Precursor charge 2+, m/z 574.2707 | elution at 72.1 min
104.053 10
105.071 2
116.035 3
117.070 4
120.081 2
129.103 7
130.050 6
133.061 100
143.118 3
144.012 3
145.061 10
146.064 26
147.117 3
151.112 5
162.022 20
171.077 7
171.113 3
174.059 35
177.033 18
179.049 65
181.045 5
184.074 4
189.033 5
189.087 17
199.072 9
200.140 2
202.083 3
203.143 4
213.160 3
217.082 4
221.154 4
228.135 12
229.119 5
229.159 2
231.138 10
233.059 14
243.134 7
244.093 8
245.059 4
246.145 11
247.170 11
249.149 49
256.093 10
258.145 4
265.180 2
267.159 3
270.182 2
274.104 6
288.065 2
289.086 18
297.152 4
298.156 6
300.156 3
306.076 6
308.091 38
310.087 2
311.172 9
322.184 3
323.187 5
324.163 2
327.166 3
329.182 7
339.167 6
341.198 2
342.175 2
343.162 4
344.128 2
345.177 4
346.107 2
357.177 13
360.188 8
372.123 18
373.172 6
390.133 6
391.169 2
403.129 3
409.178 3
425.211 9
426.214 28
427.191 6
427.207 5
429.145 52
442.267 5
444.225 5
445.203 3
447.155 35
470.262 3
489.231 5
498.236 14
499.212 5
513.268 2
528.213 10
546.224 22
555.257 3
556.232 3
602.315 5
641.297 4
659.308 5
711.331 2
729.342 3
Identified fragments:
y1	133.06
b4-H2O	429.15
b4	447.16
b1	174.06
a1	146.06
b5	546.22
b3-H2O	372.12
b2	289.09
internal IEGG	357.18
y2-H2O	228.14
y2	246.15
b5-H2O	528.21
internal DTG-H2O	256.09
imm. M	104.05
y4	360.19
internal EGG	244.09
internal DTGV	373.17
b3	390.13
internal DTG	274.10
y6	602.32
y2-NH3	229.12
y5	489.23
b6	659.31
y4-NH3	343.16
internal TGV	258.15
b6-H2O	641.30
internal IEG	300.16
y1-NH3	116.04
internal GVI	270.18
y4-H2O	342.18
Best hit: [Acetyl]-MDTGVIEGGLN
Assignment confidence: near certain, 99%
Molecular formula: C47H78N12O19S
Theoretical neutral mass: 1146.5227 Da
Precursor mass error: +3.6 ppm
Explained intensity: 46%
Backbone bonds with an ion: 9 of 10
Protein's organism: Mus musculus
Neutral mass: 1146.527 Da

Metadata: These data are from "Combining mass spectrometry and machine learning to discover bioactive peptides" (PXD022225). The sample was taken from Mus musculus. Peptidome map of seven metabolically active mouse tissues (liver, muscle, ileum, brain, pancreas, epididymal and subcutaneous fat) from four diabetes-research mouse groups: leptin receptor-deficient db/db versus db/+ on C57BL/KS, and C57BL/6J on low-fat versus high-fat diet, with 12 animals per group. The data were used to train a machine learning model that ranks candidate bioactive peptides, some of which were then tested for function. There was no protease digestion in this experiment. Peptides were fragmented with HCD.